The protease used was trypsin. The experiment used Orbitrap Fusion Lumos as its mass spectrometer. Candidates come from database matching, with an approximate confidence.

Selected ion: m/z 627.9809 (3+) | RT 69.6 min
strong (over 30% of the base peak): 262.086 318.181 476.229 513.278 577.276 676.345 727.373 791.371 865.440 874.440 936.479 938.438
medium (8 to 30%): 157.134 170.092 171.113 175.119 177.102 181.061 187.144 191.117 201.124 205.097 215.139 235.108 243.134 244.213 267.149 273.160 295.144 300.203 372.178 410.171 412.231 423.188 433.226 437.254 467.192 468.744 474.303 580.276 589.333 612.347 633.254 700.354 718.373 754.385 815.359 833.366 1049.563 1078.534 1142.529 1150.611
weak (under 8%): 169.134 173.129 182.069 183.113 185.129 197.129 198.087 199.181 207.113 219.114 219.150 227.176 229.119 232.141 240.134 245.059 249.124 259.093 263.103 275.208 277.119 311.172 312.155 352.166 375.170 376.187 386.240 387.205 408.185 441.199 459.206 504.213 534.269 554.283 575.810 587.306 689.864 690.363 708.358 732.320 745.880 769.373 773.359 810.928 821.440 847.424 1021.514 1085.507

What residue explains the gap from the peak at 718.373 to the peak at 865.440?
The residue matching the gap of 147.067 is phenylalanine (F), residue mass 147.068.

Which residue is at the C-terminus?
Lysine, symbol K.

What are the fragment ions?
198.09: b2-CH4SO | 245.06: b2-NH3 | 262.09: b2 | 275.21: y2 | 311.17: b3-CH4SO | 372.18: int LEE | 375.17: b3 | 386.24: y3-NH3 | 433.23: y7++ | 459.21: int EEVT | 468.74: y8++ | 474.30: y4 | 504.21: b4 | 575.81: y10++ | 589.33: y5 | 633.25: b5 | 689.86: y12++ | 718.37: y6 | 732.32: b6 | 745.88: y13-NH3++ | 754.39: y13++ | 769.37: b7-CH4SO | 810.93: y14++ | 815.36: b7-H2O | 833.37: b7 | 847.42: y7-H2O | 865.44: y7 | 936.48: y8 | 1049.56: y9 | 1150.61: y10

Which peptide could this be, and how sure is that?
1. NM(+15.99)LEEVTIAFEDAQKK, probability 0.99
Apparently also in the isolation window: LGFFDVTPM(+15.99)GR/2 at m/z 628.31, with 171.11: b2 | 175.12: y1 | 232.14: y2 | 318.18: b3 | 476.23: y4 | 577.28: y5 | 580.28: b5 | 676.35: y6 | 791.37: y7 | 938.44: y8 | 1085.51: y9 | 1142.53: y10